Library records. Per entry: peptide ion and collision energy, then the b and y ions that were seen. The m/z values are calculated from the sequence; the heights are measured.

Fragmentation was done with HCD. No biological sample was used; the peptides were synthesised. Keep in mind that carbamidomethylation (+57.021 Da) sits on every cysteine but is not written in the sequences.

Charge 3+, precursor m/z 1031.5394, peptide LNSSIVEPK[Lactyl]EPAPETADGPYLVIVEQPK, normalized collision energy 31
#1 {147.113, 5} y1
#2 {228.134, 22} b2
#3 {244.166, 49} y2
#4 {251.137, 5} y4^2
#5 {300.671, 4} y5^2
#6 {315.166, 9} b3
#7 {372.224, 10} y3
#8 {402.198, 21} b4
#9 {501.267, 32} y4
#10 {515.282, 13} b5
#11 {585.306, 3} b10^2
#12 {593.348, 9} y10^2
#13 {600.335, 20} y5
#14 {614.351, 13} b6
#15 {633.832, 5} b11^2
#16 {679.372, 4} y12^2
#17 {713.419, 52} y6
#18 {714.890, 5} y13^2
#19 {743.393, 19} b7
#20 {812.488, 28} y7
#21 {878.462, 100} y16^2
#22 {925.572, 18} y8
#23 {962.507, 42} y18^2
#24 {1169.605, 10} b10
#25 {1175.612, 27} y21^2
#26 {1185.688, 22} y10
#27 {1242.709, 35} y11
#28 {1337.695, 8} b12
#29 {1357.736, 38} y12
#30 {1428.773, 15} y13
#31 {1755.916, 8} y16
#32 {1907.923, 6} b18
#33 {1924.006, 5} y18

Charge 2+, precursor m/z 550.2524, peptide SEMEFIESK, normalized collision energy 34
#1 {147.113, 100} y1
#2 {217.082, 76} b2
#3 {234.145, 12} y2
#4 {312.174, 23} y5^2
#5 {363.187, 10} y3
#6 {476.271, 10} y4
#7 {623.340, 15} y5
#8 {752.383, 16} y6
#9 {883.423, 17} y7

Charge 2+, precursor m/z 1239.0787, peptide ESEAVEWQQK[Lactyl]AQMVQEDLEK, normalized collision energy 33
#1 {147.113, 17} y1
#2 {217.082, 32} b2
#3 {276.155, 27} y2
#4 {346.124, 41} b3
#5 {389.239, 35} y3
#6 {417.162, 67} b4
#7 {504.266, 62} y4
#8 {516.230, 38} b5
#9 {633.309, 65} y5
#10 {645.273, 22} b6
#11 {761.368, 87} y6
#12 {831.352, 17} b7
#13 {860.436, 80} y7
#14 {959.411, 14} b8
#15 {991.477, 70} y8
#16 {1119.535, 39} y9
#17 {1190.572, 100} y10
#18 {1390.688, 58} y11
#19 {1518.747, 26} y12
#20 {1646.805, 19} y13
#21 {1832.885, 21} y14
#22 {1961.927, 19} y15

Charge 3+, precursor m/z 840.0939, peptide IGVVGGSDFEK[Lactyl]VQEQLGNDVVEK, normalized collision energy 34
#1 {147.113, 33} y1
#2 {171.113, 17} b2
#3 {270.181, 45} b3
#4 {276.155, 24} y2
#5 {369.250, 10} b4
#6 {375.224, 30} y3
#7 {426.271, 3} b5
#8 {474.292, 21} y4
#9 {483.293, 4} b6
#10 {570.325, 5} b7
#11 {581.293, 8} b11^2
#12 {589.319, 13} y5
#13 {685.352, 12} b8
#14 {703.362, 12} y6
#15 {759.378, 4} b14^2
#16 {760.384, 100} y7
#17 {832.420, 9} b9
#18 {873.468, 50} y8
#19 {961.463, 25} b10
#20 {1001.526, 20} y9
#21 {1130.569, 35} y10
#22 {1161.579, 25} b11
#23 {1258.627, 22} y11
#24 {1260.647, 15} b12
#25 {1357.696, 12} y12

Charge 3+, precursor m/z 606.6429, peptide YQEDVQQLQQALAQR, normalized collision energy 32
#1 {175.119, 100} y1
#2 {292.129, 38} b2
#3 {303.178, 12} y2
#4 {374.215, 40} y3
#5 {421.172, 8} b3
#6 {464.272, 2} y8^2
#7 {487.299, 29} y4
#8 {536.199, 33} b4
#9 {558.336, 42} y5
#10 {635.267, 30} b5
#11 {686.394, 63} y6
#12 {763.326, 26} b6
#13 {814.453, 79} y7
#14 {891.384, 19} b7
#15 {927.537, 7} y8
#16 {1004.468, 1} b8
#17 {1055.596, 12} y9
#18 {1132.527, 1} b9

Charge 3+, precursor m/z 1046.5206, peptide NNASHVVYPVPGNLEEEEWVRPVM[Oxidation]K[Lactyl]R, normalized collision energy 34
#1 {175.119, 100} y1
#2 {229.093, 32} b2
#3 {300.130, 21} b3
#4 {387.162, 13} b4
#5 {524.221, 99} b5
#6 {623.290, 79} b6
#7 {718.392, 16} y5
#8 {722.358, 83} b7
#9 {885.421, 36} b8
#10 {925.439, 34} b17^2
#11 {982.474, 47} b9
#12 {1029.010, 21} y16^2
#13 {1127.070, 84} y18^2
#14 {1208.602, 66} y19^2
#15 {1258.136, 85} y20^2
#16 {1307.670, 48} y21^2
#17 {1308.646, 42} b23^2

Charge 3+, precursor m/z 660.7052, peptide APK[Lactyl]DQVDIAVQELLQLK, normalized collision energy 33
#1 {147.113, 15} y1
#2 {169.097, 3} b2
#3 {260.197, 19} y2
#4 {306.653, 3} b5^2
#5 {356.187, 5} b6^2
#6 {369.213, 13} b3
#7 {372.237, 2} y6^2
#8 {388.255, 19} y3
#9 {413.701, 11} b7^2
#10 {470.243, 4} b8^2
#11 {484.240, 7} b4
#12 {501.340, 27} y4
#13 {505.761, 7} b9^2
#14 {555.295, 3} b10^2
#15 {612.299, 26} b5
#16 {614.424, 23} y5
#17 {683.846, 5} b12^2
#18 {711.367, 13} b6
#19 {740.388, 2} b13^2
#20 {743.466, 31} y6
#21 {826.394, 100} b7
#22 {871.525, 41} y7
#23 {939.478, 24} b8
#24 {970.593, 26} y8
#25 {1010.515, 28} b9
#26 {1041.630, 12} y9
#27 {1109.584, 6} b10

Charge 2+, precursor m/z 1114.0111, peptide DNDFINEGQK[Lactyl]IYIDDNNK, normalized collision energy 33
#1 {147.113, 7} y1
#2 {230.077, 24} b2
#3 {345.104, 100} b3
#4 {375.199, 15} y3
#5 {490.226, 9} y4
#6 {492.173, 19} b4
#7 {605.253, 50} y5
#8 {605.257, 50} b5
#9 {718.337, 21} y6
#10 {881.400, 45} y7
#11 {994.484, 15} y8
#12 {1194.600, 9} y9
#13 {1379.680, 8} y11

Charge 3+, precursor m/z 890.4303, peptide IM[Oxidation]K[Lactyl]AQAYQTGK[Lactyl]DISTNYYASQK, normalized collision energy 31
#1 {147.113, 26} y1
#2 {261.127, 24} b2
#3 {275.171, 7} y2
#4 {330.673, 2} b5^2
#5 {362.203, 46} y3
#6 {366.191, 8} b6^2
#7 {380.187, 5} y6^2
#8 {433.241, 56} y4
#9 {437.209, 4} y7^2
#10 {461.243, 38} b3
#11 {532.280, 32} b4
#12 {562.276, 8} b9^2
#13 {596.304, 29} y5
#14 {645.304, 2} y11^2
#15 {660.339, 23} b5
#16 {731.376, 46} b6
#17 {745.362, 5} y12^2
#18 {759.367, 24} y6
#19 {773.873, 3} y13^2
#20 {804.901, 2} b13^2
#21 {824.397, 6} y14^2
#22 {848.417, 6} b14^2
#23 {873.410, 39} y7
#24 {888.426, 2} y15^2
#25 {894.439, 31} b7
#26 {974.458, 29} y8
#27 {1005.476, 1} y17^2
#28 {1022.498, 16} b8
#29 {1061.490, 100} y9
#30 {1123.545, 10} b9
#31 {1174.574, 28} y10
#32 {1180.567, 5} b10
#33 {1289.601, 32} y11
#34 {1489.717, 3} y12
#35 {1546.738, 15} y13
#36 {1608.794, 1} b13
#37 {1647.786, 1} y14